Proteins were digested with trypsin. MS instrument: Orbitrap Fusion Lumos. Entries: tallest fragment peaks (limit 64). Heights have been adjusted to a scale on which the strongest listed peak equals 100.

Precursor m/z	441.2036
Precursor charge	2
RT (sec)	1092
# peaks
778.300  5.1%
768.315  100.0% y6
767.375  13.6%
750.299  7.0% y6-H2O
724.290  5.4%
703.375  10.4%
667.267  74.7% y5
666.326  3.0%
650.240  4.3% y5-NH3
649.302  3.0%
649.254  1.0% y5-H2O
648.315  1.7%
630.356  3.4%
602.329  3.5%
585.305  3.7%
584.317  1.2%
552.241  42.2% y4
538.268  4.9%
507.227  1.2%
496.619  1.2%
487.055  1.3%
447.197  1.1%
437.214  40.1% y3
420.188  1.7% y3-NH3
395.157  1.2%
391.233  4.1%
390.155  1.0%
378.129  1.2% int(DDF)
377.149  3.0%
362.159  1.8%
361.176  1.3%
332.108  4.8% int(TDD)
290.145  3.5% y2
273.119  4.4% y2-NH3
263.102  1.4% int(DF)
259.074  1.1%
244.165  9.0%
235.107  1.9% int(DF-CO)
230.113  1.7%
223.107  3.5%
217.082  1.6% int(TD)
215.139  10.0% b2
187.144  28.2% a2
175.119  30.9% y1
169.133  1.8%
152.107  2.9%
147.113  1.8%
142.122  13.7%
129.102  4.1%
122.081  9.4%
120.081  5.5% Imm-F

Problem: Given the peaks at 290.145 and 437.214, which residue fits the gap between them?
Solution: Gap of 147.069 observed, consistent with residue mass 147.068 for phenylalanine (F).

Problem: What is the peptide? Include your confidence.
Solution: ITDDFDR (99%)
Another precursor seems to contribute: ITQM[+15.9949]FPK/2 at m/z 440.73, with y1 147.113, y2 244.165, y3 391.233, y4 538.268, y5 666.326, y6 767.375